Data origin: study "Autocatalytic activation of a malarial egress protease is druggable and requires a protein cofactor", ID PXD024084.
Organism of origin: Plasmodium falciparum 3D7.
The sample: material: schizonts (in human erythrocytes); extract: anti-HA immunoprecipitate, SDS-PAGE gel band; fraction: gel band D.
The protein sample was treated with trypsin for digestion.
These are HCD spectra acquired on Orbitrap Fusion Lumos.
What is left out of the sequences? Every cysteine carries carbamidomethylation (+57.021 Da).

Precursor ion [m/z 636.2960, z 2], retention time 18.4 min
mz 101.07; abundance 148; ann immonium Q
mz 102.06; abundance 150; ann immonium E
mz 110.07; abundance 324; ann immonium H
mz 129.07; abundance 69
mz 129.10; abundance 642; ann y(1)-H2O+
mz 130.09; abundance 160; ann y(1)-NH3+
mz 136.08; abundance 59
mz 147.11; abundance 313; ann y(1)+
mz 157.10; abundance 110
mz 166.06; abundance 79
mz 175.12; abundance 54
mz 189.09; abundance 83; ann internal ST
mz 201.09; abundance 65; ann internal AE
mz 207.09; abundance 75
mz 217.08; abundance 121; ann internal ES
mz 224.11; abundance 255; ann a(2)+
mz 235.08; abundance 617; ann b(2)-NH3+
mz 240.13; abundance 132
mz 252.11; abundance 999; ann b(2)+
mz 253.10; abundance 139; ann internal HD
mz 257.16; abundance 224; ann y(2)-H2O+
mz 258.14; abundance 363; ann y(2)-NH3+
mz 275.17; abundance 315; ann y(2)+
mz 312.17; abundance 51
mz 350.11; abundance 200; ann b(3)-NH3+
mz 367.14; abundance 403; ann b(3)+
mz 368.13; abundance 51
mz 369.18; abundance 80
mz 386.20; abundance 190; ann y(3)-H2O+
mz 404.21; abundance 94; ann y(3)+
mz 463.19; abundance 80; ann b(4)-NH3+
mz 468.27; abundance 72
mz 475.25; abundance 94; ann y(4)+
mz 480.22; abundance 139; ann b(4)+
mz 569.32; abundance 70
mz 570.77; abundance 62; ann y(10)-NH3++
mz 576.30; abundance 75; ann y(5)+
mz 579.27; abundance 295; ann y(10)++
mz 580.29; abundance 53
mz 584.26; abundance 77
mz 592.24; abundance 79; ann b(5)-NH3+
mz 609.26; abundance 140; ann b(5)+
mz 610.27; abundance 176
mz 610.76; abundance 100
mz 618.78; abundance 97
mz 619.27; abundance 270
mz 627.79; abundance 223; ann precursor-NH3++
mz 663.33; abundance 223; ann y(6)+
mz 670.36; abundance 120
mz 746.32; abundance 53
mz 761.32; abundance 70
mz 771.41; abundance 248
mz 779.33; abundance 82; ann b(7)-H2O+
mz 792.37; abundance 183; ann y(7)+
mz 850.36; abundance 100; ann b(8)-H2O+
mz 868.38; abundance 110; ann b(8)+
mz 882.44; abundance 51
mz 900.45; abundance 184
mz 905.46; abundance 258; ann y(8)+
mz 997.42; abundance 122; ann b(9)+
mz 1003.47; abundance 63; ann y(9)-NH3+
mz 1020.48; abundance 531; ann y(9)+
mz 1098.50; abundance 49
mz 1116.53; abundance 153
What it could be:
1. NHDLESTAEQK - confident
Mods: none
Calculated monoisotopic mass: 1270.5790 Da
Mass error: -1.2 ppm
Matched intensity: 77%
Species: Plasmodium falciparum
Measured neutral mass: 1270.577 Da
Cleavage: one end was not made by the enzyme